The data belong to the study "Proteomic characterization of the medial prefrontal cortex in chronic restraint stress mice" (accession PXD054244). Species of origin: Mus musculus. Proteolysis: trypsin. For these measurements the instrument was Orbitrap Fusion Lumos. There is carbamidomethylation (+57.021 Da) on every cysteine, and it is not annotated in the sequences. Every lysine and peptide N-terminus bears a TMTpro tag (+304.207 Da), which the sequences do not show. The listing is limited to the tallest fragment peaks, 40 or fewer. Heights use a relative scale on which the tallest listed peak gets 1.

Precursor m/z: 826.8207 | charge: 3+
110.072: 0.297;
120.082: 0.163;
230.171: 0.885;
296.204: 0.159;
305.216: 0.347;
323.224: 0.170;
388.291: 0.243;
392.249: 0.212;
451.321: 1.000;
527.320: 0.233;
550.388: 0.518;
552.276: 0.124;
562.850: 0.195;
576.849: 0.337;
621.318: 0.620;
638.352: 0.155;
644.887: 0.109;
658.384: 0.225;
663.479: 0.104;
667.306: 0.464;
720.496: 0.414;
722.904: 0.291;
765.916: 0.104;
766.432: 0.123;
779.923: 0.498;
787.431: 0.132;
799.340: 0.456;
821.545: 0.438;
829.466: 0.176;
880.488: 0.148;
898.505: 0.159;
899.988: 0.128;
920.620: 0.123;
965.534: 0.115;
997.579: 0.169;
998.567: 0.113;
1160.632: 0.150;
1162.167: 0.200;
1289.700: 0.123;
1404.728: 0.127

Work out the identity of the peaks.
451.321  y1
550.388  y2
663.479  y3
720.496  y4
821.545  y5
920.620  y6
392.249  b1
621.318  b3
527.320  b4^2
576.849  b5^2
658.384  b6^2
722.904  b7^2
779.923  b8^2
829.466  b9^2
899.988  b11-17^2
305.216  tag ion

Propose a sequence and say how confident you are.
SNDKVYENVTGLVK [99%]

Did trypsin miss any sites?
Count: 1. Location: after K4.

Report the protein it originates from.
Focal adhesion kinase 1 (Ptk2, P34152), residues 920 to 933.